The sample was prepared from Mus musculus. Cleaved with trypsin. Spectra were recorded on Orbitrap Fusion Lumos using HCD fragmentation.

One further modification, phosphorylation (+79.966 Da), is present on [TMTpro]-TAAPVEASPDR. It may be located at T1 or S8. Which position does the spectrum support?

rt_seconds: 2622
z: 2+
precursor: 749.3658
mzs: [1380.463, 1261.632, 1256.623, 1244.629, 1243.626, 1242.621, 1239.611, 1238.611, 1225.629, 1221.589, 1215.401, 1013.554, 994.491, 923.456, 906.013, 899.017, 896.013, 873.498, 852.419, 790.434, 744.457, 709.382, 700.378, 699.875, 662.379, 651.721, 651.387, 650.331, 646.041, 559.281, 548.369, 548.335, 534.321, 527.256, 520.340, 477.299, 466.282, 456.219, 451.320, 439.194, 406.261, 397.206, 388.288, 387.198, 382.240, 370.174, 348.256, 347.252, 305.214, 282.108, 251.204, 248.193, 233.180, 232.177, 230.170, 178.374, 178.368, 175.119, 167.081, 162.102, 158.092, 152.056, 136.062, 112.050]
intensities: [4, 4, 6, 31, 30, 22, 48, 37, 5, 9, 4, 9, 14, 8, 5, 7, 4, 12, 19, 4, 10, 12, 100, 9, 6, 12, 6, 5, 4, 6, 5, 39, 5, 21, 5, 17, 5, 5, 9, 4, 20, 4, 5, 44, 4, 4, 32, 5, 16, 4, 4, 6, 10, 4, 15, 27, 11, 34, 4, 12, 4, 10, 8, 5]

The modification is assigned to S8: [TMTpro]-TAAPVEAS[Phospho]PDR. A modification at S8 accounts for b1+ at 406.261, b2+ at 477.299 and b3+ at 548.335, whereas one at T1 does not.

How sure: 99%
Assignments: y1-NH3+ = 158.09, y1+ = 175.12, tag ion = 305.21, y3-NH3+ = 370.17, y3+ = 387.20, internal APVE = 397.21, b1+ = 406.26, y4-H3PO4+ = 456.22, b2+ = 477.30, a3+ = 520.34, y5-H3PO4+ = 527.26, b3+ = 548.34, parent-H3PO4++ = 700.38, b5+ = 744.46, y8-H3PO4+ = 852.42, b6+ = 873.50, y9-H3PO4+ = 923.46, y10-H3PO4+ = 994.49, b8-H3PO4+ = 1013.55, b10-H3PO4+ = 1225.63